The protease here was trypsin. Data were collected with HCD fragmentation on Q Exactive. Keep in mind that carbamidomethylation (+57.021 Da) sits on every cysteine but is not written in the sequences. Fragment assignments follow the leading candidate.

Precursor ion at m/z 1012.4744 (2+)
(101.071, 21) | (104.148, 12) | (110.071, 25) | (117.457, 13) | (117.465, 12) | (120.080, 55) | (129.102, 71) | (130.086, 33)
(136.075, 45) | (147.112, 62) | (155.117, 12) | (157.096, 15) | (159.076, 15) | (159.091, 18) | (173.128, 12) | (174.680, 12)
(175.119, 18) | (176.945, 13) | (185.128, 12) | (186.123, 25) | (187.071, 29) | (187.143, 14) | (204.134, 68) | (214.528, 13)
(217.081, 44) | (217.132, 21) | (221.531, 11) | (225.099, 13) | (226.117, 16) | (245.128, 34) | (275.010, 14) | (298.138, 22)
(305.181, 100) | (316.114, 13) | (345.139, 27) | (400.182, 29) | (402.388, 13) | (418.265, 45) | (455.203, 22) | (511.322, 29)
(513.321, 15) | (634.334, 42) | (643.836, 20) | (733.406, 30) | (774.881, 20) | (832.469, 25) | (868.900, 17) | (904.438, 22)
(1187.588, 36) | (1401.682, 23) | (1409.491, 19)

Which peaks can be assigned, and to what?
110.07 = immonium H, 120.08 = immonium F, 129.10 = y1-H2O, 130.09 = y1-NH3, 147.11 = y1, 159.08 = internal TG, 186.12 = y2-H2O, 187.07 = internal DA, 204.13 = y2, 217.08 = b2, 225.10 = internal SH, 305.18 = y3, 345.14 = b4, 418.27 = y4, 455.20 = internal VSHM, 634.33 = y6, 643.84 = y12²⁺, 733.41 = y7, 774.88 = y14²⁺, 832.47 = y8, 904.44 = y17²⁺, 1187.59 = y11, 1401.68 = y13

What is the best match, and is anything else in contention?
* TDAGMFDVSHMVVTDITGK, probability 0.99

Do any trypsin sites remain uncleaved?
Count: 0.

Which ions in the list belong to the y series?
y1, y2, y3, y4, y6, y7, y8, y11, y12, y13, y14 and y17.

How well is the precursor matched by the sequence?
The calculated m/z comes out at 1012.4768, for an error of -2.4 ppm.